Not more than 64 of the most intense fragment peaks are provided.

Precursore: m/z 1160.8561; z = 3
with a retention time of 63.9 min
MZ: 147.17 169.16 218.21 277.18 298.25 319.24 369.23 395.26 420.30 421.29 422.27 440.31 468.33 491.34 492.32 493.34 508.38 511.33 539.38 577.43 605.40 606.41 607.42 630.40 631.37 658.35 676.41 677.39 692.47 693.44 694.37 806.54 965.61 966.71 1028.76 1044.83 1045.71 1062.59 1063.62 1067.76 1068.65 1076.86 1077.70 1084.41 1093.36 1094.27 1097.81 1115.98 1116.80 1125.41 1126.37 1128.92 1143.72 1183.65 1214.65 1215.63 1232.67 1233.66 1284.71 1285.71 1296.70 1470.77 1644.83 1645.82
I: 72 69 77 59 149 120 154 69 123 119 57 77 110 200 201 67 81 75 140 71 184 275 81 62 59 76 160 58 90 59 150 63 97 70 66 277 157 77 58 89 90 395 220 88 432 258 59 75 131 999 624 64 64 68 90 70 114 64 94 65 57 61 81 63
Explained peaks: {"y1 +K": 147.17, "y2 +A": 218.21, "y3 +T": 319.24, "y4 +T": 420.30, "y5 +A": 491.34, "y6 +D": 606.41, "y8 +TV": 806.54, "y10 +DM(+15.99)": 1068.65, "y11 +D": 1183.65, "y12 +T": 1284.71, "y14 +GE": 1470.77, "y16 +SS": 1644.83, "y21 2+": 1076.86, "y22 2+ +P": 1125.41, "b7": 694.37, "b11": 1062.59, "b13 +VA": 1232.67, "y21-H2O 2+": 1067.76, "b7-H2O": 676.41, "b12-H2O": 1143.72, "b13-H2O": 1214.65, "y6 isotope": 607.42, "b7-H2O isotope": 677.39, "b11 isotope": 1063.62, "b13-H2O isotope": 1215.63, "b13 isotope": 1233.66, "y12 isotope": 1285.71, "y16 isotope": 1645.82}
Best match: AM(+15.99)ESSATPAEAVAPPPEALSSGETDDM(+15.99)TVDATTAK
How sure: probable, 90%
Calculated monoisotopic mass: 3479.5444 Da
Error: +0.6 ppm
Explained intensity: 45%
Backbone bonds with an ion: 16 of 34
From protein: Proteophosphoglycan ppg4, related (TGME49_224540, S8F0G0)
Protein's organism: Toxoplasma gondii
Order not fixed by the main ion series: A1-T7, P8-A11, V12-A13, P15-L19, G22-E23, D26-M27, T28-V29

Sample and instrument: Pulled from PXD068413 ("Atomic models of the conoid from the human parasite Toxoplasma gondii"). Organism of origin: Toxoplasma gondii. Enzyme used for proteolysis: trypsin. Acquisition was done on Orbitrap Eclipse. The fragment scans are low resolution (about ±0.5 m/z).